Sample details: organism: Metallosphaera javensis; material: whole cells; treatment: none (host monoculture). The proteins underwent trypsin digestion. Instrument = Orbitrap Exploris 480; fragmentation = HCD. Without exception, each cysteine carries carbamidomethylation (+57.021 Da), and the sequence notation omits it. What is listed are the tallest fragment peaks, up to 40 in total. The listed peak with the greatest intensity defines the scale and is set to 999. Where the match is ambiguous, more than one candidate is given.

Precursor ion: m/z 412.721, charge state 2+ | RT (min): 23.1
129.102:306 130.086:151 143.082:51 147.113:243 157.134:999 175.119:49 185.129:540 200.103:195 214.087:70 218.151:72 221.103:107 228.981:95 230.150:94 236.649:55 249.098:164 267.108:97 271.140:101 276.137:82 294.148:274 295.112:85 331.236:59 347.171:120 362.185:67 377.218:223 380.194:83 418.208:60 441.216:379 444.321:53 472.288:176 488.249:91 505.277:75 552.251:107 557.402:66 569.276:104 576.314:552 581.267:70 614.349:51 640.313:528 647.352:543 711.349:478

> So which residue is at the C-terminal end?
Lysine, symbol K.

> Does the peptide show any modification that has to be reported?
Yes. The peptide carries the following: oxidation on M6.

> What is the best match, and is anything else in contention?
{"LAAQFM[Oxidation]K": "firm"}

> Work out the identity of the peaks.
157.134 a2 | 576.314 y5-CH4SO | 647.352 y6-CH4SO | 185.129 b2 | 640.313 y5 | 711.349 y6 | 441.216 y3 | 129.102 y1-H2O | 294.148 y2 | 147.113 y1 | 377.218 y3-CH4SO | 200.103 int(AQ) | 130.086 y1-NH3 | 347.171 int(AQF) | 552.251 y4-NH3 | 569.276 y4 | 271.140 int(AAQ) | 230.150 y2-CH4SO | 295.112 int(FM[Oxidation]) | 276.137 y2-H2O | 505.277 y4-CH4SO | 418.208 int(AAQF) | 143.082 int(AA)
Another precursor seems to contribute: EHIILAK [z=2] - 218.151 y2 | 267.108 b2 | 331.236 y3 | 380.194 b3 | 444.321 y4 | 557.402 y5